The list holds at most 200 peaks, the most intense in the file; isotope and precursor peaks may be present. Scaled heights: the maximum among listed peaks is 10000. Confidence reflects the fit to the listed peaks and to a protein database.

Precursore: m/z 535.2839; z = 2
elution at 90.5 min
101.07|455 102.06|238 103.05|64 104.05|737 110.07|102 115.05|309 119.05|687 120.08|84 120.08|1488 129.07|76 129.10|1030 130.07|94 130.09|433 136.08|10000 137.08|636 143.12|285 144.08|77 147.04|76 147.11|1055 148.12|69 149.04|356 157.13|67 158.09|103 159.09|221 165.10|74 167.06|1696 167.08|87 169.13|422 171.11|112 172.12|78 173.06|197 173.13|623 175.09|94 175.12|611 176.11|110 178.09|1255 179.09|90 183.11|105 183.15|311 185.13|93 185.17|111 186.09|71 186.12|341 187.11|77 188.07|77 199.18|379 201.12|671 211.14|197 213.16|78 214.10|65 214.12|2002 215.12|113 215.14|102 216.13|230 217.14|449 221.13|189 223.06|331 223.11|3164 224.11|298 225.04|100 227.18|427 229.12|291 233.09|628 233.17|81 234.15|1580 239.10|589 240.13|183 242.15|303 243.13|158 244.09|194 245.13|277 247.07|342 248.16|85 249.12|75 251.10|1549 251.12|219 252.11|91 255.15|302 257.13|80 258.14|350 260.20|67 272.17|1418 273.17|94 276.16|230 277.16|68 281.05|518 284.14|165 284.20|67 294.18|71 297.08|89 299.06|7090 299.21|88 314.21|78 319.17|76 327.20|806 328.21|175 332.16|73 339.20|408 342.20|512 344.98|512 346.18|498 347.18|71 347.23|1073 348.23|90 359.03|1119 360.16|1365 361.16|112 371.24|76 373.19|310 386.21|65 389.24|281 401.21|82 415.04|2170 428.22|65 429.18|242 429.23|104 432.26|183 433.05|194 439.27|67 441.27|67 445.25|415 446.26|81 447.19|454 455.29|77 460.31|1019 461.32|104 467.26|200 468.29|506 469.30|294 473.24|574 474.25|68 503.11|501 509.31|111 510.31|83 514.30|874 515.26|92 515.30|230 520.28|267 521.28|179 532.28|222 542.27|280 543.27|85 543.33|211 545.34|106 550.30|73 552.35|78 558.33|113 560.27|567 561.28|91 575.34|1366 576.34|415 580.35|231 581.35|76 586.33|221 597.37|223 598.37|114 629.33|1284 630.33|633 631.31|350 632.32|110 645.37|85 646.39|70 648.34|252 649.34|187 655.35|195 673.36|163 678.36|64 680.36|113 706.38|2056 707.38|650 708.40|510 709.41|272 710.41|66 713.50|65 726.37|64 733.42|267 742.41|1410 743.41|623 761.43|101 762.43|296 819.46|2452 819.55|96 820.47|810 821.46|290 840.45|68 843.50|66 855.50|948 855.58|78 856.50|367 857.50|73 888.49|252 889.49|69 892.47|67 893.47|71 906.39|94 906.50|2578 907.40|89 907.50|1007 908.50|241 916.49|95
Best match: YSLMDLLSK
Confidence: 99%
Formula: C48H80N10O15S; Calculated monoisotopic mass: 1068.5525 Da; Mass error: +0.7 ppm; Bonds covered: 8 of 8; Precursor neutral mass: 1068.553 Da; Order taken from the database: none
Ions assigned: 104.05 imm M, 129.10 y1-H2O, 130.09 y1-NH3, 136.08 imm Y, 137.08 imm Y M+1, 147.11 y1, 148.12 y1 M+1, 216.13 y2-H2O, 223.11 a2, 224.11 a2 M+1, 233.09 b2-H2O, 234.15 y2, 251.10 b2, 252.11 b2 M+1, 314.21 internal LLS, 332.16 internal SLM, 342.20 internal DLL, 346.18 b3-H2O, 347.18 b3-H2O M+1, 347.23 y3, 348.23 y3 M+1, 360.16 internal LMD, 361.16 internal LMD M+1, 429.23 internal DLLS, 447.19 internal SLMD, 460.31 y4, 461.32 y4 M+1, 473.24 internal LMDL, 474.25 internal LMDL M+1, 575.34 y5, 576.34 y5 M+1, 706.38 y6, 707.38 y6 M+1, 819.46 y7, 820.47 y7 M+1, 888.49 y8-H2O, 889.49 y8-H2O M+1, 906.50 y8, 907.50 y8 M+1, 908.50 y8 M+2

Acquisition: Derived from Homo sapiens. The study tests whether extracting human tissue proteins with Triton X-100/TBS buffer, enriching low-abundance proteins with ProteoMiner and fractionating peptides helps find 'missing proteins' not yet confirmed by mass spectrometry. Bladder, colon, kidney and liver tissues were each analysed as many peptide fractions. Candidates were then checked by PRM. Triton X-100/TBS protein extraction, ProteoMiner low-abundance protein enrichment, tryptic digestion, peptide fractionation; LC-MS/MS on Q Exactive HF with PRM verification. Recorded for this sample: material: kidney tissue; method: LC-MS/MS, Q Exactive HF. Peptides were produced with trypsin as the protease. MS2 fragmentation method: HCD.